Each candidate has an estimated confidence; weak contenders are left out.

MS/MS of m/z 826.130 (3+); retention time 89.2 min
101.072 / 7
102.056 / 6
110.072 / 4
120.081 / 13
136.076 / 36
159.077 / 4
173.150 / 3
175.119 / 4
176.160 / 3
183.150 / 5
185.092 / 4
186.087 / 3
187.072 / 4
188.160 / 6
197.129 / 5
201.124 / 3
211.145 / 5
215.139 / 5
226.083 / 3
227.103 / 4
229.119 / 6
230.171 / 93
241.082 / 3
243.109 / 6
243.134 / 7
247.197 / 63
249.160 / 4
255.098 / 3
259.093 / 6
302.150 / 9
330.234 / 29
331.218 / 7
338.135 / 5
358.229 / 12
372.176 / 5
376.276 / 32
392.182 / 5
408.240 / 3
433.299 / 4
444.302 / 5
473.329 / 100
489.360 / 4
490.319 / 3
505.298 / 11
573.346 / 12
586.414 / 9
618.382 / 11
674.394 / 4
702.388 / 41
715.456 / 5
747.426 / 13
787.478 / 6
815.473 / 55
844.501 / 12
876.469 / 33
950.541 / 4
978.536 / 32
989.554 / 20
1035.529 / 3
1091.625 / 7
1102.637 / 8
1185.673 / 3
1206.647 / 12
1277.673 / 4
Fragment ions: 376.276 (y1), 473.329 (y2), 586.414 (y3), 715.456 (y4), 358.229 (y4^2+), 844.501 (y5), 331.218 (b1), 444.302 (b2), 573.346 (b3), 702.388 (b4), 815.473 (b5), 978.536 (b6), 1091.625 (b7), 1206.647 (b8), 674.394 (a4), 787.478 (a5), 950.541 (a6), 159.077 (DA-28 internal), 183.150 (LP-28 internal), 186.087 (AN internal), 187.072 (DA internal), 201.124 (LD-28 internal), 211.145 (LP internal), 215.139 (LE-28 internal), 229.119 (LD internal), 241.082 (EE-18 internal), 243.109 (NQ internal), 243.134 (LE internal), 259.093 (EE internal), 372.176 (LEE internal), 392.182 (YLD internal), 101.072 (Q immonium), 102.056 (E immonium), 136.076 (Y immonium), 230.171 (cleaved tag)
Proposed peptides:
1) (+229.16)-TLEELYLDANQIEELPK(+229.16) 99%
PTMs: a TMT 6/10/11-plex tag on the N-terminus and a TMT 6/10/11-plex tag on K17
Share of listed intensity explained: 67%
Cleavages seen: 13 of 16
Residues whose order the peaks leave open: A9-I12

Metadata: This one is from Mus musculus. Sample conditions: material: skeletal muscle. Proteins were cut into peptides with trypsin. Data acquired on Q Exactive HF.